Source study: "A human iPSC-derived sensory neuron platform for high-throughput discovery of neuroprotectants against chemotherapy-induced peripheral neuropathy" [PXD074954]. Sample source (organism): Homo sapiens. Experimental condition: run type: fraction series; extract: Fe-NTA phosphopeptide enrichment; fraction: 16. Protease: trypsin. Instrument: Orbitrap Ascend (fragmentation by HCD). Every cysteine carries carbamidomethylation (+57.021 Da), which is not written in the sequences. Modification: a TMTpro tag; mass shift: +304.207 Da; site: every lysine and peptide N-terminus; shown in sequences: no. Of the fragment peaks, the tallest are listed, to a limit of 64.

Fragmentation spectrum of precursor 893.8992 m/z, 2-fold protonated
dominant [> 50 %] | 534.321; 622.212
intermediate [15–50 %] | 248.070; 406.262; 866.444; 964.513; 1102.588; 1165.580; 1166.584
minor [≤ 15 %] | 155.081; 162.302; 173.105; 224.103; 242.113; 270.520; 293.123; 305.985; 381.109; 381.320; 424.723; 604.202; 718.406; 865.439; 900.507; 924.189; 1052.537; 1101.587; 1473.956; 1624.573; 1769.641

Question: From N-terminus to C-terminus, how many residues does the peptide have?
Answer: It contains 14 residues.

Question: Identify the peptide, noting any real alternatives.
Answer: TQPSM(+15.99)VSNPGSCSD (very strong, 99%)

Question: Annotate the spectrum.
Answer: 155.081 = internal-PG; 224.103 = internal-PGS-H2O; 242.113 = internal-PGS; 248.070 = internal-SC; 381.109 = y(3); 406.262 = b(1); 534.321 = b(2); 604.202 = y(6)-H2O; 622.212 = y(6); 718.406 = b(4); 865.439 = b(5); 900.507 = b(6)-CH4SO; 964.513 = b(6); 1101.587 = b(8)-CH4SO; 1165.580 = b(8)